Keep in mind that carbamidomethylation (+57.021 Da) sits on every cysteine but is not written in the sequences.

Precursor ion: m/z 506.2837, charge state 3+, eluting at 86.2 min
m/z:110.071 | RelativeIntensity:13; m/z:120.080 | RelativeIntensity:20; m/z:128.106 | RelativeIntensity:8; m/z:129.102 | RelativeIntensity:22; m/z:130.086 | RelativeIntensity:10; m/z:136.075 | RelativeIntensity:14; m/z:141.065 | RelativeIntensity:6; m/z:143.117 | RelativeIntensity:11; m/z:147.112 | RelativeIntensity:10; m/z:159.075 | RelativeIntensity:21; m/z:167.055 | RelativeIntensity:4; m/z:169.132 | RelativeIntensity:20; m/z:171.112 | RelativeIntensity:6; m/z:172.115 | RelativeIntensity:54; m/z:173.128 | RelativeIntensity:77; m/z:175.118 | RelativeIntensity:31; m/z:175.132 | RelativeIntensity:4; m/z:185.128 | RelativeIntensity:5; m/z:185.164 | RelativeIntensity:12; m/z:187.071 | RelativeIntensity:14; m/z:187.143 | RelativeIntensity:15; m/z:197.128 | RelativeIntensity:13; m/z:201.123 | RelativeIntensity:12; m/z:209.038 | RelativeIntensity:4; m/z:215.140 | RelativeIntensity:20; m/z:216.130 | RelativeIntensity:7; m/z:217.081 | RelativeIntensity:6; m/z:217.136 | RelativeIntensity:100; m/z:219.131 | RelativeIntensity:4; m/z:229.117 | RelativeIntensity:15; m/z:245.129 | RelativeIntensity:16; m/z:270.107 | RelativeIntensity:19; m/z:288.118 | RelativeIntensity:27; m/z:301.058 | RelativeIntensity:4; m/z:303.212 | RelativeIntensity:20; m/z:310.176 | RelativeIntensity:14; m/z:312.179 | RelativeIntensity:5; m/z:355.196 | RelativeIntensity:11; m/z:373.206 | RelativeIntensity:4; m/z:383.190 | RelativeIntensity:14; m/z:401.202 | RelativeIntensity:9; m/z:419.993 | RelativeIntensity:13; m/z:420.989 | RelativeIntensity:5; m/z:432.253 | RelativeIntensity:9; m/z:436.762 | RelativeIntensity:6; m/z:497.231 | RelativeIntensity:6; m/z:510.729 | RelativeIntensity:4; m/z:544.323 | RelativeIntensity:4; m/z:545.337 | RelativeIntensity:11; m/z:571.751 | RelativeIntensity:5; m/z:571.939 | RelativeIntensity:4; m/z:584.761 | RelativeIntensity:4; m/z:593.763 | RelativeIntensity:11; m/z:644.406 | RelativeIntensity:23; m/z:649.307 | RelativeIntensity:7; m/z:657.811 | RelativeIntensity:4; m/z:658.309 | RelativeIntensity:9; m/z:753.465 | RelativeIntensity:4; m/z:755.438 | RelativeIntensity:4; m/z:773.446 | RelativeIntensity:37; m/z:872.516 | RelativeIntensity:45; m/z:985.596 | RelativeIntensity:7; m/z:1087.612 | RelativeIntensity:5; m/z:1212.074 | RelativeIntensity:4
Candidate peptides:
1) MIADTIVEVLEKR | 99%
Modifications: none | Formula: C66H117N17O21S | Theoretical neutral mass: 1515.8331 Da | Precursor error: -2.5 ppm | Matched intensity: 39% | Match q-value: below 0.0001 | From protein: Glycosyl transferase family 1 domain-containing protein (NITMOv2_3507, A0A0K2GGE1) | Location: 300-312 | Organism: Nitrospira moscoviensis | Measured neutral mass: 1515.829 Da
Ions assigned:
m/z:110.071 | RelativeIntensity:13 | id:?; m/z:120.080 | RelativeIntensity:20 | id:?; m/z:128.106 | RelativeIntensity:8 | id:?; m/z:129.102 | RelativeIntensity:22 | id:?; m/z:130.086 | RelativeIntensity:10 | id:?; m/z:136.075 | RelativeIntensity:14 | id:?; m/z:141.065 | RelativeIntensity:6 | id:?; m/z:143.117 | RelativeIntensity:11 | id:?; m/z:147.112 | RelativeIntensity:10 | id:?; m/z:159.075 | RelativeIntensity:21 | id:?; m/z:167.055 | RelativeIntensity:4 | id:?; m/z:169.132 | RelativeIntensity:20 | id:?; m/z:171.112 | RelativeIntensity:6 | id:?; m/z:172.115 | RelativeIntensity:54 | id:?; m/z:173.128 | RelativeIntensity:77 | id:?; m/z:175.118 | RelativeIntensity:31 | id:y1; m/z:175.132 | RelativeIntensity:4 | id:?; m/z:185.128 | RelativeIntensity:5 | id:?; m/z:185.164 | RelativeIntensity:12 | id:?; m/z:187.071 | RelativeIntensity:14 | id:?; m/z:187.143 | RelativeIntensity:15 | id:?; m/z:197.128 | RelativeIntensity:13 | id:?; m/z:201.123 | RelativeIntensity:12 | id:?; m/z:209.038 | RelativeIntensity:4 | id:?; m/z:215.140 | RelativeIntensity:20 | id:?; m/z:216.130 | RelativeIntensity:7 | id:?; m/z:217.081 | RelativeIntensity:6 | id:?; m/z:217.136 | RelativeIntensity:100 | id:a2; m/z:219.131 | RelativeIntensity:4 | id:?; m/z:229.117 | RelativeIntensity:15 | id:?; m/z:245.129 | RelativeIntensity:16 | id:b2; m/z:270.107 | RelativeIntensity:19 | id:int ADT-H2O; m/z:288.118 | RelativeIntensity:27 | id:int ADT; m/z:301.058 | RelativeIntensity:4 | id:?; m/z:303.212 | RelativeIntensity:20 | id:y2; m/z:310.176 | RelativeIntensity:14 | id:?; m/z:312.179 | RelativeIntensity:5 | id:?; m/z:355.196 | RelativeIntensity:11 | id:?; m/z:373.206 | RelativeIntensity:4 | id:?; m/z:383.190 | RelativeIntensity:14 | id:?; m/z:401.202 | RelativeIntensity:9 | id:int IADT; m/z:419.993 | RelativeIntensity:13 | id:?; m/z:420.989 | RelativeIntensity:5 | id:?; m/z:432.253 | RelativeIntensity:9 | id:y3; m/z:436.762 | RelativeIntensity:6 | id:y7^2; m/z:497.231 | RelativeIntensity:6 | id:?; m/z:510.729 | RelativeIntensity:4 | id:?; m/z:544.323 | RelativeIntensity:4 | id:?; m/z:545.337 | RelativeIntensity:11 | id:y4; m/z:571.751 | RelativeIntensity:5 | id:?; m/z:571.939 | RelativeIntensity:4 | id:?; m/z:584.761 | RelativeIntensity:4 | id:?; m/z:593.763 | RelativeIntensity:11 | id:?; m/z:644.406 | RelativeIntensity:23 | id:y5; m/z:649.307 | RelativeIntensity:7 | id:?; m/z:657.811 | RelativeIntensity:4 | id:?; m/z:658.309 | RelativeIntensity:9 | id:?; m/z:753.465 | RelativeIntensity:4 | id:?; m/z:755.438 | RelativeIntensity:4 | id:y6-H2O; m/z:773.446 | RelativeIntensity:37 | id:y6; m/z:872.516 | RelativeIntensity:45 | id:y7; m/z:985.596 | RelativeIntensity:7 | id:y8; m/z:1087.612 | RelativeIntensity:5 | id:?; m/z:1212.074 | RelativeIntensity:4 | id:?

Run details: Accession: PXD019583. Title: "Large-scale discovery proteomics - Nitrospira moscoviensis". Sampled organism(s): Nitrospira moscoviensis. The sample: run type: fraction series; strain: M-1; genome: NZ_CP011801.1; material: cells; medium: NOB mineral salts medium with nitrite; setting: membrane bioreactor, steady state; extract: soluble protein fraction, high pH reversed-phase fractionated; fraction: high pH fraction 6. Enzymatic digestion was performed using trypsin. The spectra were recorded on Q Exactive.